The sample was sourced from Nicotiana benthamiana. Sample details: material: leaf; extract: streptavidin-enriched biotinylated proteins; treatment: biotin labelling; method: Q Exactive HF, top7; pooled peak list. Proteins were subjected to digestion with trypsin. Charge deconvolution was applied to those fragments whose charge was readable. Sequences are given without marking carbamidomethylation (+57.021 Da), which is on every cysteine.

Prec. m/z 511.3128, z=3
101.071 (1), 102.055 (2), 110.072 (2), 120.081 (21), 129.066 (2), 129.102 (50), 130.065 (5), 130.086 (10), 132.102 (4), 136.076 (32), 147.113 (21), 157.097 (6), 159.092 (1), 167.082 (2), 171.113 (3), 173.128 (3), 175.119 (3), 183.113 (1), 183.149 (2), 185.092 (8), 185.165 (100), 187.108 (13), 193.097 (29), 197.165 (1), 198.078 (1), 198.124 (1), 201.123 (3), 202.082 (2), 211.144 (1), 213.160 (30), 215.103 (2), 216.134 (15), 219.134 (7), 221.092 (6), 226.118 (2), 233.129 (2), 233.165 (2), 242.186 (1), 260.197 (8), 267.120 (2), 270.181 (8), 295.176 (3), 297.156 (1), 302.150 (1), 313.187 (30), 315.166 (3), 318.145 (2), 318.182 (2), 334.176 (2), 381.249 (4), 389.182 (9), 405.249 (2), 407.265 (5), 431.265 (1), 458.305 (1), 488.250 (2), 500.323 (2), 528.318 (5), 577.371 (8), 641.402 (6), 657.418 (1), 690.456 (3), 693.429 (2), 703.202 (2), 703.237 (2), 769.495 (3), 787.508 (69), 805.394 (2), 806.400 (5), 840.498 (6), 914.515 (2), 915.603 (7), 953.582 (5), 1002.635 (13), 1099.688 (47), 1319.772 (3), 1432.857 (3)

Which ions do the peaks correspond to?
{"147.113": "y1 +K", "260.197": "y2 +I", "407.265": "y3 +F", "577.371": "y5 +GL", "690.456": "y6 +I", "787.508": "y7 +P", "915.603": "y8 +K", "458.305": "y8++", "1002.635": "y9 +S", "1099.688": "y10 +P", "1319.772": "y12 +GY", "1432.857": "y13 +L", "213.160": "b2 +VL", "270.181": "b3 +G", "129.102": "y1-H2O", "130.086": "y1-NH3", "185.165": "a2", "242.186": "a3", "157.097": "internal PS-CO", "167.082": "internal PS-H2O", "171.113": "internal LG", "183.149": "internal PI-CO", "185.092": "internal PS", "193.097": "internal GY-CO", "198.124": "internal SK-H2O", "211.144": "internal PI", "216.134": "internal SK", "221.092": "internal GY", "295.176": "internal PSK-H2O", "313.187": "internal PSK", "318.145": "internal GYP", "318.182": "internal GLF", "334.176": "internal LGY", "381.249": "internal PIGL", "431.265": "internal IGLF", "528.318": "internal PIGLF", "641.402": "internal PIGLFI", "120.081": "imm F", "136.076": "imm Y"}

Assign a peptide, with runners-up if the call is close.
VLGYPSKPIGLFIK
Certainty: 0.99